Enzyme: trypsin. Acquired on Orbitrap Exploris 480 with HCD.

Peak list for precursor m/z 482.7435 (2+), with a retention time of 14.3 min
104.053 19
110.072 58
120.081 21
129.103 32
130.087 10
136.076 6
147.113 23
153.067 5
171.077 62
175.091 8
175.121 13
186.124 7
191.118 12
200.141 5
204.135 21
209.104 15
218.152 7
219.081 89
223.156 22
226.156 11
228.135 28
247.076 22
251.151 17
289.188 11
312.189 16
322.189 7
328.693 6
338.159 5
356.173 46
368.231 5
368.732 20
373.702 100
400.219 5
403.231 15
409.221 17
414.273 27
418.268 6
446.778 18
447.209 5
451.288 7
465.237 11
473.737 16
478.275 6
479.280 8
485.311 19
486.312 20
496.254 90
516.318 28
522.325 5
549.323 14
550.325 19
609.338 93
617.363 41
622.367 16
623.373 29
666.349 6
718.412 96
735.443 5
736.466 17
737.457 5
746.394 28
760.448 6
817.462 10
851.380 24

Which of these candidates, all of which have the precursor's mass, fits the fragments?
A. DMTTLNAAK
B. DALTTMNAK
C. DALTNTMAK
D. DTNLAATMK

A, namely DMTTLNAAK. Counting the matched b and y ions gives 8 for A, 2 for B, 2 for C and 1 for D.

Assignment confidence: 99%
Peak annotations: y1 = 147.11 | y2 = 218.15 | y3 = 289.19 | y4 = 403.23 | y5 = 516.32 | y6 = 617.36 | y7 = 718.41 | b2 = 247.08 | y1-H2O = 129.10 | y1-NH3 = 130.09 | y2-H2O = 200.14 | a2 = 219.08 | parent-H2O++ = 473.74 | internal TLNA = 400.22 | M immonium = 104.05
Another precursor seems to contribute: AGVLHAPLGK, charge 2, m/z 481.80; its peaks: y2 = 204.14 | b3 = 228.14 | y4 = 414.27 | y5 = 485.31 | y6 = 622.37